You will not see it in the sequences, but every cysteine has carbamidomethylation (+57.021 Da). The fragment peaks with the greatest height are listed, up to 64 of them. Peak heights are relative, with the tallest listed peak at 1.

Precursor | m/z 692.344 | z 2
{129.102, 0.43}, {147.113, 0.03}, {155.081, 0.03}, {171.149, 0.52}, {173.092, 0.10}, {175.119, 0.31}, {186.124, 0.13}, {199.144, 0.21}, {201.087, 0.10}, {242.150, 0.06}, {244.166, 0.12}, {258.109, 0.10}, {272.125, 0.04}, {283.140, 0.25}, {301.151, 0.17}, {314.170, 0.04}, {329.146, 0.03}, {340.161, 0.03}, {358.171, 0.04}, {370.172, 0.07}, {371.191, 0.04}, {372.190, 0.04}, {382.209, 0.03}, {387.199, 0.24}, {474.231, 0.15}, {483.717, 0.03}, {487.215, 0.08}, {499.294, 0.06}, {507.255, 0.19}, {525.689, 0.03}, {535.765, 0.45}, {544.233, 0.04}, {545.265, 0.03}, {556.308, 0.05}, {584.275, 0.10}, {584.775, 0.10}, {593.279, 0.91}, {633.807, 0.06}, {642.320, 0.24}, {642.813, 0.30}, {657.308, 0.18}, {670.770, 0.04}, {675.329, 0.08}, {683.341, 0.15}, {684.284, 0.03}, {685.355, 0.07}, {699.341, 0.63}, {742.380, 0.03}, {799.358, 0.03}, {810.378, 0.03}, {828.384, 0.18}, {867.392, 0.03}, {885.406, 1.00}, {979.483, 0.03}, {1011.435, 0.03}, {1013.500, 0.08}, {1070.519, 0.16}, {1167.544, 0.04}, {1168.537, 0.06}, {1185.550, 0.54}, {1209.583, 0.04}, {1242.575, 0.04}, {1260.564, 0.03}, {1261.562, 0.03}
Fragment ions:
m/z 175.119: y1 +R
m/z 387.199: y3 +PD
m/z 474.231: y4 +S
m/z 545.265: y5 +A
m/z 642.320: y6 +P
m/z 699.341: y7 +G
m/z 828.384: y8 +E
m/z 885.406: y9 +G
m/z 1013.500: y10 +K
m/z 507.255: y10²⁺
m/z 1070.519: y11 +G
m/z 535.765: y11²⁺
m/z 1185.550: y12 +N(+0.98)
m/z 593.279: y12²⁺
m/z 642.813: y13²⁺ +V
m/z 199.144: b2 +VV
m/z 314.170: b3 +N(+0.98)
m/z 371.191: b4 +G
m/z 556.308: b6 +KG
m/z 685.355: b7 +E
m/z 742.380: b8 +G
m/z 1209.583: b13
m/z 370.172: y3-NH3
m/z 810.378: y8-H2O
m/z 867.392: y9-H2O
m/z 1167.544: y12-H2O
m/z 584.275: y12-H2O²⁺
m/z 633.807: y13-H2O²⁺
m/z 979.483: b11-H2O
m/z 171.149: a2
m/z 683.341: p-H2O²⁺
m/z 155.081: int GP
m/z 186.124: int GK
m/z 272.125: int VN(+0.98)G
m/z 301.151: int N(+0.98)GK
m/z 358.171: int N(+0.98)GKG
m/z 372.190: int GKGE
m/z 584.775: y12-H2O²⁺ iso1
m/z 1168.537: y12-H2O iso1
Best match: VVN(+0.98)GKGEGPASPDR - near certain
PTMs: deamidation on N3 | Theoretical neutral mass: 1382.6790 Da | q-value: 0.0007 | Protein: Neuronal cell adhesion molecule (NRCAM, Q92823) | Location: 930-943 | Measured neutral mass: 1382.673 Da | Residues whose order the peaks leave open: P12-D13

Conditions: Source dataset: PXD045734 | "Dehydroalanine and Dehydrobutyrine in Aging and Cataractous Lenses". The sample comes from Homo sapiens. Recorded for this sample: material: lens fiber cells; extract: urea-insoluble fraction. The proteins underwent trypsin digestion. These are HCD spectra acquired on Q Exactive.